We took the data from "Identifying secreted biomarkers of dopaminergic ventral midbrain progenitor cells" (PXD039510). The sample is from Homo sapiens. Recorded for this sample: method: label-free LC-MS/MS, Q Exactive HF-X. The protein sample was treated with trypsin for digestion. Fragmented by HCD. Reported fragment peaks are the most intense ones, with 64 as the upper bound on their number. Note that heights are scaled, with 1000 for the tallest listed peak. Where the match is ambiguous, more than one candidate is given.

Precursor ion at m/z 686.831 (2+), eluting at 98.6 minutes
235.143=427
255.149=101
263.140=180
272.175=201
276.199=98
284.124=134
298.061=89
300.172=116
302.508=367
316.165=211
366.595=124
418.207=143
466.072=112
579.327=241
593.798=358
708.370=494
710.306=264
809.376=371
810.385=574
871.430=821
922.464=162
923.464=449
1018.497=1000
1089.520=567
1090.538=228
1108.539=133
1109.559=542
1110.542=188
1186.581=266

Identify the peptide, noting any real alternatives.
1. DAPAFYELQYR - very high

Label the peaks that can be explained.
284.124 [b3]; 316.165 [int PAF]; 579.327 [y4]; 593.798 [y9++]; 708.370 [y5]; 871.430 [y6]; 1018.497 [y7]; 1089.520 [y8]; 1186.581 [y9]

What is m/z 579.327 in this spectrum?
Peak m/z 579.327 -> y4: the last 4 residues (LQYR), charge 1+.